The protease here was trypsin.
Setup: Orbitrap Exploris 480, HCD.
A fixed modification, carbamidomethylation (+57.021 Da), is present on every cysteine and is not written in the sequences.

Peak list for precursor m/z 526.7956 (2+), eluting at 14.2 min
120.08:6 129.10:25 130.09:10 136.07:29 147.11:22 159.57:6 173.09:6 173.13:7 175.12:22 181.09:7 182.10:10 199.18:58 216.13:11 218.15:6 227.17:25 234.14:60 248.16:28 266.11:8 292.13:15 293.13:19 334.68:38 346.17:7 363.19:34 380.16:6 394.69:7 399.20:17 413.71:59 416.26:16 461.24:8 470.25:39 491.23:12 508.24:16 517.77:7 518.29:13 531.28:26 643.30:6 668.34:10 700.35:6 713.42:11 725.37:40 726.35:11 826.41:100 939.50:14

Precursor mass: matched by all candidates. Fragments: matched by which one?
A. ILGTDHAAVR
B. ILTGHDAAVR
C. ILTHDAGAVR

Result: B, ILTGHDAAVR.

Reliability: 0.99
Peak assignments: 826.41 y8 | 413.71 y8²⁺ | 199.18 a2 | 725.37 y7 | 470.25 y9²⁺ | 334.68 y6²⁺ | 363.19 y7²⁺ | 531.28 y5 | 227.17 b2 | 175.12 y1 | 416.26 y4 | 939.50 y9 | 518.29 precursor-NH3²⁺ | 668.34 y6 | 461.24 y9-H2O²⁺